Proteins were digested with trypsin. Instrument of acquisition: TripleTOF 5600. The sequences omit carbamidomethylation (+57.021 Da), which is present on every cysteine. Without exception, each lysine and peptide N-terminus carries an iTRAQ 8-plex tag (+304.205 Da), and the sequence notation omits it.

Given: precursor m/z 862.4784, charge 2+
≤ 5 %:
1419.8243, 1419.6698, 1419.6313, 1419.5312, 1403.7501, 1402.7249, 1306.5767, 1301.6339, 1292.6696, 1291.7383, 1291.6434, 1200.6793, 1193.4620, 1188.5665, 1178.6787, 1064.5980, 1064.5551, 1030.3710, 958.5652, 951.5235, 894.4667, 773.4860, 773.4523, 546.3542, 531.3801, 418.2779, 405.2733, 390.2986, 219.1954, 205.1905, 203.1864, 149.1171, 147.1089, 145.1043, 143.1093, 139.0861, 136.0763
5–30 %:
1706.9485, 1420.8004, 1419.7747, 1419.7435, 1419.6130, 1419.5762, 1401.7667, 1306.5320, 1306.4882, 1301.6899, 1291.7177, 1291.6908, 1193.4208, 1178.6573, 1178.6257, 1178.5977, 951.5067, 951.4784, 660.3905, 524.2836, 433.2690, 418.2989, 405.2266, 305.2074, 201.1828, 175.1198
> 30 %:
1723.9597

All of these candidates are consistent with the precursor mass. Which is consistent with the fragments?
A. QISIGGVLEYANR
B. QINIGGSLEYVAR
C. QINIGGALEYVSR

Selected: C, QINIGGALEYVSR.

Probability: 99%
What each peak is:
| m/z | ion |
|---|---|
| 136.0763 | immonium Y |
| 175.1198 | y1+ |
| 405.2733 | a1+ |
| 433.2690 | b1+ |
| 524.2836 | y4+ |
| 546.3542 | b2+ |
| 660.3905 | b3+ |
| 773.4860 | b4+ |
| 894.4667 | y8+ |
| 951.4784 | y9+ |
| 958.5652 | b7+ |
| 1064.5551 | y10+ |
| 1178.6257 | y11+ |
| 1200.6793 | b9+ |
| 1291.6908 | y12+ |
| 1723.9597 | p+ |